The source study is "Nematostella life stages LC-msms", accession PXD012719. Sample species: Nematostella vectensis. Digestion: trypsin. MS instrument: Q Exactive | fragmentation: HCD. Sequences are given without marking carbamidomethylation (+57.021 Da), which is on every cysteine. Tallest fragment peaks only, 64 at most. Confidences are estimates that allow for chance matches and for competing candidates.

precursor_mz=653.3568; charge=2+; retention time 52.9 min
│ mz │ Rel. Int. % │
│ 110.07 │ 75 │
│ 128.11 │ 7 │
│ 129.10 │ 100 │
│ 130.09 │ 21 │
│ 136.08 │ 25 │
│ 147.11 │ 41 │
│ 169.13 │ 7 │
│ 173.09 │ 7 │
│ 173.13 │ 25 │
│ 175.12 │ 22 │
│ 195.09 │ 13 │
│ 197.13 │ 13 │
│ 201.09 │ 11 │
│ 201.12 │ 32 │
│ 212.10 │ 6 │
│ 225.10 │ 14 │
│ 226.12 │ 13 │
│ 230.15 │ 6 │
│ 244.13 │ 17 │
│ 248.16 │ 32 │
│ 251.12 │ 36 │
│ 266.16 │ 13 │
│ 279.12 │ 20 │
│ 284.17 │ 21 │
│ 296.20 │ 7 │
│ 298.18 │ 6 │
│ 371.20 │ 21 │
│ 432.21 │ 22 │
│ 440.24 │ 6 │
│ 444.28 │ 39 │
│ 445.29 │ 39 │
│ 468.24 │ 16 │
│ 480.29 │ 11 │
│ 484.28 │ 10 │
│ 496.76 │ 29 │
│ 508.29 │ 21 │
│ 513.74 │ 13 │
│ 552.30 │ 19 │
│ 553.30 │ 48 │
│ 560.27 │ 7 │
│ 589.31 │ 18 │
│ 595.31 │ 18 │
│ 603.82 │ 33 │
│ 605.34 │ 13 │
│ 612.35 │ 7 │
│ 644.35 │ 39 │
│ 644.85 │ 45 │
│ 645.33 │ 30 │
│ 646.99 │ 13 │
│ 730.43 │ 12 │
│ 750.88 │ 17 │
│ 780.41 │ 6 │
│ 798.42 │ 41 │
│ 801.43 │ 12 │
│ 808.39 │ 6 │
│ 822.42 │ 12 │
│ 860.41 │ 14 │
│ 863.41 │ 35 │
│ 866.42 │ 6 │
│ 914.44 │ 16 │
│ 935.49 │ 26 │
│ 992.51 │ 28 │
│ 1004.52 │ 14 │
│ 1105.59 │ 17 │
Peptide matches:
  VTIGHWQISHK [confident]
Molecular formula: C60H92N18O15; Error: +0.1 ppm; Matched intensity: 59%; Bond coverage: 10 of 10; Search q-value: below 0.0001; Protein: Rieske domain-containing protein (NEMVEDRAFT_v1g86396, A7RMA2); Protein's organism: Nematostella vectensis; Observed mass: 1304.699 Da; Stretches of unproven order: none
Assignments:
110.07: immonium H
129.10: y1-H2O+
130.09: y1-NH3+
147.11: y1+
173.13: a2+
195.09: int. GH
201.12: b2+
225.10: int. SH
266.16: y2-H2O+
284.17: y2+
296.20: b3-H2O+
371.20: y3+
468.24: y7++
480.29: a5+
484.28: y4+
496.76: y8++
508.29: b5+
553.30: y9++
595.31: y5-NH3+
603.82: y10++
612.35: y5+
644.35: parent-H2O++
644.85: parent-NH3++
780.41: y6-H2O+
798.42: y6+
822.42: b7+
935.49: y7+
992.51: y8+
1004.52: b9-H2O+
1105.59: y9+